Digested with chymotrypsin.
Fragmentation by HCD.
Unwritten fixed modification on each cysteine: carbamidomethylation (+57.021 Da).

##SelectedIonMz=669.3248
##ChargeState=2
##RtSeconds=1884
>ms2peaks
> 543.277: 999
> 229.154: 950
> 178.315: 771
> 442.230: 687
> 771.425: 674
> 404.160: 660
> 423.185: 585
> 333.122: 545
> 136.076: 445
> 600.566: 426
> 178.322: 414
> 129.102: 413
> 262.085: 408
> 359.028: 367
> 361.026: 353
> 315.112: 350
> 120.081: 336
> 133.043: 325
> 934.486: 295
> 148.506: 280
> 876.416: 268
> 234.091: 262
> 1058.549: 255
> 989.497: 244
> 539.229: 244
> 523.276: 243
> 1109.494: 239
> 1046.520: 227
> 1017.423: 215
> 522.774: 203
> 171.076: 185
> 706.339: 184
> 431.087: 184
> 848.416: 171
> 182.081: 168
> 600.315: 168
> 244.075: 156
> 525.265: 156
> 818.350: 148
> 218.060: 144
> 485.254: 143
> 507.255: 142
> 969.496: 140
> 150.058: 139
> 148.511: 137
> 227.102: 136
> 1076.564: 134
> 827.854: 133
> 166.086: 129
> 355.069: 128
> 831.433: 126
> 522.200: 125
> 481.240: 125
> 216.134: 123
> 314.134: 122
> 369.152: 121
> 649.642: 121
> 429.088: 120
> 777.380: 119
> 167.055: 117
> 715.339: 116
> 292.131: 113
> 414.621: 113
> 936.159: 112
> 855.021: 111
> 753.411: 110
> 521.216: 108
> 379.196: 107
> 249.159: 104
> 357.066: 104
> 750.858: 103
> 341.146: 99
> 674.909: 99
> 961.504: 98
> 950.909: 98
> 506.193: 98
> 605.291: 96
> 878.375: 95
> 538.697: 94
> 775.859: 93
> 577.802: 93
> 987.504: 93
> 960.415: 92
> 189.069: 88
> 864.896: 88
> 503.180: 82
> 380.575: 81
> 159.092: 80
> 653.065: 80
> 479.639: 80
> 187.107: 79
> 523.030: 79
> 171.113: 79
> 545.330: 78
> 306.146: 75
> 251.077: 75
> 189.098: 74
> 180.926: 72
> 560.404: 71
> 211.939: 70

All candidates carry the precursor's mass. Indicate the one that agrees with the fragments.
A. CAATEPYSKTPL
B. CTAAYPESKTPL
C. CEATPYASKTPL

Option B. Matched fragment ions of the b and y series: 5 for A, 9 for B and 3 for C.

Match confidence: secure
Marked peaks: 229.154: y2; 545.330: y5; 771.425: y7; 934.486: y8; 1076.564: y10; 262.085: b2; 333.122: b3; 404.160: b4; 1109.494: b10; 753.411: y7-18; 1058.549: y10-18; 244.075: b2-18; 315.112: b3-18; 133.043: a1; 234.091: a2; 306.146: AAY internal; 314.134: PES internal; 442.230: PESK internal; 543.277: PESKT internal; 136.076: imm Y